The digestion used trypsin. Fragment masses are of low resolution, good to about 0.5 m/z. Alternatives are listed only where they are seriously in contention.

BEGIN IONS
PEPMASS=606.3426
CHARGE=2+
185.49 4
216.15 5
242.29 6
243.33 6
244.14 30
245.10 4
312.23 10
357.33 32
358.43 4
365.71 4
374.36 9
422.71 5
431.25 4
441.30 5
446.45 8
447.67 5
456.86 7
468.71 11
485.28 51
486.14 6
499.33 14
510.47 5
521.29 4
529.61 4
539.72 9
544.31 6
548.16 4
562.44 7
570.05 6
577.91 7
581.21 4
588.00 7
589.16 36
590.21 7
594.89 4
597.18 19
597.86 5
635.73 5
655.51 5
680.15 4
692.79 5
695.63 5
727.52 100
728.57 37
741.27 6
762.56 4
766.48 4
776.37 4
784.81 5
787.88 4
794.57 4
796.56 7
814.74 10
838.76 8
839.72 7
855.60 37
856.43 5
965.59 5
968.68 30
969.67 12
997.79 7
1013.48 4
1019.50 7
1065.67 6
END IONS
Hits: {"GWLQPIADALK": 0.99}
PTMs: none; Molecular formula: C57H90N14O15; Calculated mass: 1210.6710 Da; Precursor error: -0.3 ppm; Cleavages seen: 6 of 10; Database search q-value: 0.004; Residues the ladder does not order: P5-A7, D8-L10
Peaks accounted for: 446.45 (y4), 727.52 (y7), 855.60 (y8), 968.68 (y9), 577.91 (y10²⁺), 244.14 (b2), 357.33 (b3), 485.28 (b4), 766.48 (b7), 1065.67 (b10), 242.29 (y2-H2O), 499.33 (y5-H2O), 216.15 (a2), 597.18 (precursor-H2O²⁺), 358.43 (b3 13C), 486.14 (b4 13C), 728.57 (y7 13C), 856.43 (y8 13C), 969.67 (y9 13C)